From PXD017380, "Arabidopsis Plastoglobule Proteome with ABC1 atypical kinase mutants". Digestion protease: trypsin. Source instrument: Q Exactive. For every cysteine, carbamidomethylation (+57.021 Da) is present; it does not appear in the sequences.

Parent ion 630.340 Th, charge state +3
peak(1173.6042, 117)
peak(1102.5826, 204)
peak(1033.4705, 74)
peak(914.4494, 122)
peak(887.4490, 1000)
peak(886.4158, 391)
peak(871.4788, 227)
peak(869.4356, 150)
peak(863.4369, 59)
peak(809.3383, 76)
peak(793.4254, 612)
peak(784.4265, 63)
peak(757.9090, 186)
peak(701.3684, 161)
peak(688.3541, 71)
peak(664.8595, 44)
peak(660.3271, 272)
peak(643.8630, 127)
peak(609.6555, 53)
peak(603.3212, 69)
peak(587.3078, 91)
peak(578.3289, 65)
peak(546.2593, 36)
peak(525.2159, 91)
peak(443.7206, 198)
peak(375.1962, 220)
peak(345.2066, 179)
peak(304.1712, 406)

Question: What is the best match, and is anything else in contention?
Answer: FK[Formyl]ALDLASKPEGTGTPTK
Chance of being right: 0.85

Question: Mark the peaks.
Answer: {"y(3) +PTK": 345.2066, "y(9)": 887.4490, "y(11) +SK": 1102.5826, "y(12) +A": 1173.6042, "y(12)^2": 587.3078, "y(13)^2 +L": 643.8630, "y(14)^2 +D": 701.3684, "y(15)^2 +L": 757.9090, "y(16)^2 +A": 793.4254, "y(17)^2 +K[Formyl]": 871.4788, "b(2) +FK[Formyl]": 304.1712, "b(3) +A": 375.1962, "b(5) +LD": 603.3212, "y(9)-18": 869.4356, "y(16)-18^2": 784.4265, "b(17)-17^2": 863.4369}

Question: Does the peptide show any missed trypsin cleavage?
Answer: Missed cleavages: none.

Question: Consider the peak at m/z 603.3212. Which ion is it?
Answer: m/z 603.3212 is b(5): the first 5 residues (FKALD), charge 1+.

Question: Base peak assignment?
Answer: The annotation at m/z 887.4490 is y(9), which stands for the last 9 residues (PEGTGTPTK), charge 1+.

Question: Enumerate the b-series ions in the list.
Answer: b2, b3 and b5.